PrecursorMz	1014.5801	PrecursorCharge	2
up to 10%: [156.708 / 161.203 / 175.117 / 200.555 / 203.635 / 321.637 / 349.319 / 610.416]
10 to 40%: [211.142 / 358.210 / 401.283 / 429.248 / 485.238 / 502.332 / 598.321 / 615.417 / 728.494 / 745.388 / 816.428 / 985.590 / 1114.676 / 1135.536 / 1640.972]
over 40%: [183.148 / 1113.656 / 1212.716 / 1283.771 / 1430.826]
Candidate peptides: {"(pyro)-QYLPIFAVQQELLTIIR": "high"}
Elemental formula: C97H154N22O25
Intensity explained: 91%
Backbone bonds with an ion: 12 of 16
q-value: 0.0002
From protein: Pre-mRNA-splicing factor ATP-dependent RNA helicase PRP16 (DHX38, Q92620)
Residues: 530-546
Protein's organism: Homo sapiens
Stretches of unproven order: Q1-L3, Q10-E11
Assignments:
mz,ion
175.117,y(1)
401.283,y(3)
502.332,y(4)
615.417,y(5)
728.494,y(6)
985.590,y(8)
1113.656,y(9)
1212.716,y(10)
1283.771,y(11)
1430.826,y(12)
1640.972,y(14)
485.238,b(4)
598.321,b(5)
745.388,b(6)
816.428,b(7)
183.148,LP-28 internal
211.142,LP internal
358.210,PIF internal
429.248,PIFA internal

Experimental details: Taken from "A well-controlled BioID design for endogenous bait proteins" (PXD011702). The sample material stems from Homo sapiens. Conditions of this sample: strain: HCT116; material: cells; treatment: doxorubicin and biotin; dose: doxorubicin 1 µM; biotin 50 µM; time: 24 h; medium: McCoy's 5A with dialyzed FBS; extract: streptavidin enrichment of biotinylated proteins. The peptides come from proteins digested with trypsin. Acquisition instrument: Q Exactive. The peak lists were processed by MaxQuant, which moves fragments of known charge to their 1+ m/z.